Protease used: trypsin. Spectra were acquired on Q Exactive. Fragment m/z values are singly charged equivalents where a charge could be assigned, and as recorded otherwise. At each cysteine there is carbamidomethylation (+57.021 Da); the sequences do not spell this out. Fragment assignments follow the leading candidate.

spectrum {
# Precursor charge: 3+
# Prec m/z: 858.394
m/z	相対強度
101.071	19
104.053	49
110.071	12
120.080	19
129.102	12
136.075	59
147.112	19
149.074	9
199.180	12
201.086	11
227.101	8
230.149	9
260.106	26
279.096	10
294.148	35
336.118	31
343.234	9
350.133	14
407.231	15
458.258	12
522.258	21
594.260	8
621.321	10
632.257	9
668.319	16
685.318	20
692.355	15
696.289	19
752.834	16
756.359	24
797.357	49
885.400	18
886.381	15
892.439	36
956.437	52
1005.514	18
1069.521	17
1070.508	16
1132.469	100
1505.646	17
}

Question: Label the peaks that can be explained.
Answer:
101.071: immonium Q
104.053: immonium M
110.071: immonium H
129.102: y1-H2O
136.075: immonium Y
147.112: y1
201.086: int AE
230.149: y2-CH4SO
260.106: int MQ
279.096: int YD
294.148: y2
336.118: int YGD
343.234: y3-CH4SO
350.133: int EYG
407.231: y3
458.258: y4-CH4SO
522.258: y4
621.321: y5-CH4SO
632.257: b11++
668.319: b6
685.318: y5
692.355: y6-CH4SO
696.289: b12++
752.834: b13++
756.359: y6
797.357: b7
885.400: y7
892.439: y8-CH4SO
956.437: y8
1069.521: y9
1132.469: b10

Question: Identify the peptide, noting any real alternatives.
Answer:
1. M[+15.9949]VHNGIEYGDMQLIAEAYDIM[+15.9949]K	99%

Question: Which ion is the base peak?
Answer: mz=1132.469; ion=b10; description=the first 10 residues (MVHNGIEYGD), charge 1+